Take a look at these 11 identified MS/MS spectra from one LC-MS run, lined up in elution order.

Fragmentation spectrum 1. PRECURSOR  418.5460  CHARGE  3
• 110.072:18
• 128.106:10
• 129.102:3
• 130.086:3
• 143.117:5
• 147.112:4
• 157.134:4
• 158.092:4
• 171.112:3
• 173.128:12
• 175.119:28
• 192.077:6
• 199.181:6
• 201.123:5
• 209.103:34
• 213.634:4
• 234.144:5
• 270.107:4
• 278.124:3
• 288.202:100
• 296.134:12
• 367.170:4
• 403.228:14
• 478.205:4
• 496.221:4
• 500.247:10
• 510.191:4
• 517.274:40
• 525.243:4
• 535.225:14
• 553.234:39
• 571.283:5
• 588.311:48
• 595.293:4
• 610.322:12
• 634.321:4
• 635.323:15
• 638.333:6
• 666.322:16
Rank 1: GEHTAVAEAVGGR
Assignment confidence: fairly confident
Alternatives: GEHTAVAAEVGGR (doubtful)
Two adjacent residues could be the other way round.
Ion assignments, taking the likeliest candidate: {"y1": 175.119, "y6": 588.311, "b5": 496.221, "b6": 595.293, "b7": 666.322, "y1-NH3": 158.092, "y6-NH3": 571.283, "b5-H2O": 478.205, "a3": 296.134, "H immonium": 110.072}

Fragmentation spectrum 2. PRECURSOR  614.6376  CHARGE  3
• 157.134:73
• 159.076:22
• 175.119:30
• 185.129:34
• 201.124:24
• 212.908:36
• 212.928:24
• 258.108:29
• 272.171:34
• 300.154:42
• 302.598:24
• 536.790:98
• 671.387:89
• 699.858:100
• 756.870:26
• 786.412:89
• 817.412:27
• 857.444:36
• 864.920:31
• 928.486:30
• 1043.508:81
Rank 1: ISENPNDPEVTDRLSR
Assignment confidence: fairly confident
Alternatives: none
Ion assignments: {"y1": 175.119, "y9^2": 536.790, "y12^2": 699.858, "y13^2": 756.870, "y15^2": 864.920, "b2": 201.124}
Looks chimeric with: LADAADAQSLPR (2+, m/z 614.32): b2 185.129, y2 272.171, b3 300.154, y6 671.387, y7 786.412, y8 857.444, y9 928.486, y10 1043.508

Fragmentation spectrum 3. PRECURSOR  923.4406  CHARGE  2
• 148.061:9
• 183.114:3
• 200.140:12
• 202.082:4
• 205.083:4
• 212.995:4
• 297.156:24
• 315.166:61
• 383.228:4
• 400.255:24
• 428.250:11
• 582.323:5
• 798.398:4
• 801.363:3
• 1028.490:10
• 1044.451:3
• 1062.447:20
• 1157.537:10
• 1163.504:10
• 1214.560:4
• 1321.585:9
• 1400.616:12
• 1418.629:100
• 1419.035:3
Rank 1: LSNLPGTTPKTDTEEGGE
Assignment confidence: fairly confident
Alternatives: none
Ion assignments: {"y1": 148.061, "y2": 205.083, "y10": 1062.447, "y11": 1163.504, "y13": 1321.585, "y14": 1418.629, "b3": 315.166, "b4": 428.250, "b6": 582.323, "y10-H2O": 1044.451, "y14-H2O": 1400.616, "b2-H2O": 183.114, "b3-H2O": 297.156, "a4": 400.255, "internal SN": 202.082}

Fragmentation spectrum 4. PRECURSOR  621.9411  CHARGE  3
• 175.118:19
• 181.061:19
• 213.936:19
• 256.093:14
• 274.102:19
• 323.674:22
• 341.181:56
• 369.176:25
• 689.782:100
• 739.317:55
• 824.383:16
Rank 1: ESGLVGENSDDDERWR
Assignment confidence: fairly confident
Alternatives: none
Ion assignments: {"y1": 175.118, "y4^2": 323.674, "y11^2": 689.782, "y12^2": 739.317, "b3": 274.102, "b3-H2O": 256.093, "b4-H2O": 369.176}

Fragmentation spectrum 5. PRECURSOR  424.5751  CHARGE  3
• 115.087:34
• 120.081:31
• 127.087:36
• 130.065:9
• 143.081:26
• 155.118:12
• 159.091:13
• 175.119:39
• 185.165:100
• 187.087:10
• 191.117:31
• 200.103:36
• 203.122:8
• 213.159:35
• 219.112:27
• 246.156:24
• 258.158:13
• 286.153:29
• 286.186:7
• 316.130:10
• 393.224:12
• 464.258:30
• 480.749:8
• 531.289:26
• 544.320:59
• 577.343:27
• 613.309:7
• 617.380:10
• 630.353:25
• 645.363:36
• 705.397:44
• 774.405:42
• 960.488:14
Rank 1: LVVWETPSGKR
Assignment confidence: confident
Alternatives: none
Ion assignments: {"y1": 175.119, "y5": 544.320, "y6": 645.363, "y7": 774.405, "y8": 960.488, "y8^2": 480.749, "b2": 213.159, "y2-NH3": 286.186, "a2": 185.165, "internal VW-CO": 258.158, "internal VW": 286.153, "internal WE": 316.130, "W immonium": 159.091}
Looks chimeric with: AAGALAFAR (2+, m/z 424.24): b2 143.081, b3 200.103, y2 246.156, y3 393.224, y4 464.258, y5 577.343

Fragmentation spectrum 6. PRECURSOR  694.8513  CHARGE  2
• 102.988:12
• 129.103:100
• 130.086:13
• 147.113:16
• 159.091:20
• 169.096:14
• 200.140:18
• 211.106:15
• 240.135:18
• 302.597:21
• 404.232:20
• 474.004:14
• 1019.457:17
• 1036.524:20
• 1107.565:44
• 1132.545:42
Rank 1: KQLDAWQDWAK
Assignment confidence: fairly confident
Alternatives: none
Ion assignments: {"y1": 147.113, "y3": 404.232, "y8": 1019.457, "y9": 1132.545, "y1-H2O": 129.103, "y1-NH3": 130.086, "y2-H2O": 200.140, "b2-NH3": 240.135, "W immonium": 159.091}

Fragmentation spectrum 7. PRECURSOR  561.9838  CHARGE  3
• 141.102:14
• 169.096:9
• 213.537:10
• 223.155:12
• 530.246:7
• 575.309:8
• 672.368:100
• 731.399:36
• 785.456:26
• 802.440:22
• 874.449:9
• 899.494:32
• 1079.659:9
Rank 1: RTVSLDIPAGVETGLR
Assignment confidence: fairly confident
Alternatives: none
Ion assignments: {"y5": 575.309, "y7": 731.399, "y8": 802.440, "y9": 899.494, "b6": 672.368, "b7": 785.456, "internal PA-CO": 141.102, "internal PA": 169.096}

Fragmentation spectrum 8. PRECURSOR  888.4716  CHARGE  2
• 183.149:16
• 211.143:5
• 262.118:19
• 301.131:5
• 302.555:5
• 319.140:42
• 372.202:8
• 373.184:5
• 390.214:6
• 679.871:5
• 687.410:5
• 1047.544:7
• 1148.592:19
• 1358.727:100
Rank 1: FNGVPITSASDLTAQVR
Assignment confidence: fairly confident
Alternatives: none
Ion assignments: {"y6": 687.410, "y10": 1047.544, "y11": 1148.592, "y13": 1358.727, "y13^2": 679.871, "b2": 262.118, "b3": 319.140, "b3-H2O": 301.131, "internal PI-CO": 183.149, "internal PI": 211.143}

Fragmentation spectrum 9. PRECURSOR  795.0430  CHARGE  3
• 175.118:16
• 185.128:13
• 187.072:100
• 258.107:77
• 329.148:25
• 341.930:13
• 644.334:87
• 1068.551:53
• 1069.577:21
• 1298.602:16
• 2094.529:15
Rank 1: DAAAIDDADKVDDPDVLPWWR
Assignment confidence: fairly confident
Alternatives: none
Ion assignments: {"y1": 175.118, "y4": 644.334, "y8": 1068.551, "y10": 1298.602, "b2": 187.072, "b3": 258.107, "b4": 329.148, "internal AI": 185.128}

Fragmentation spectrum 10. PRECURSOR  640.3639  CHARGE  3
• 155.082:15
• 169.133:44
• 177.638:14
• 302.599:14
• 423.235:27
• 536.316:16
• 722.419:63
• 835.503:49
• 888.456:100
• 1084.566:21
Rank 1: IARDEVFGPVLSVLTFR
Assignment confidence: fairly confident
Alternatives: none
Ion assignments: {"y3": 423.235, "y4": 536.316, "y6": 722.419, "y7": 835.503, "b8": 888.456, "internal GP": 155.082}

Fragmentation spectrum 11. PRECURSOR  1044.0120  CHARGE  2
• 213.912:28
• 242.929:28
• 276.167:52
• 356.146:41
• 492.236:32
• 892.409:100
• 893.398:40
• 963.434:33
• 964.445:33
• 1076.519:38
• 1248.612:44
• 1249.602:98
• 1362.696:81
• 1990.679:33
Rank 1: ADAPEELLTALAGLDDTDTR
Assignment confidence: fairly confident
Alternatives: none
Ion assignments: {"y2": 276.167, "y4": 492.236, "y8": 892.409, "y9": 963.434, "y10": 1076.519, "y12": 1248.612, "internal PEE": 356.146, "y9 M+1": 964.445}

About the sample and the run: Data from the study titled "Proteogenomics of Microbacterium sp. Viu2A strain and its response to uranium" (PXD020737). The sample originates from Microbacterium sp. Conditions of this sample: strain: Viu2A. Digestion protease: trypsin. Acquisition instrument: Q Exactive HF.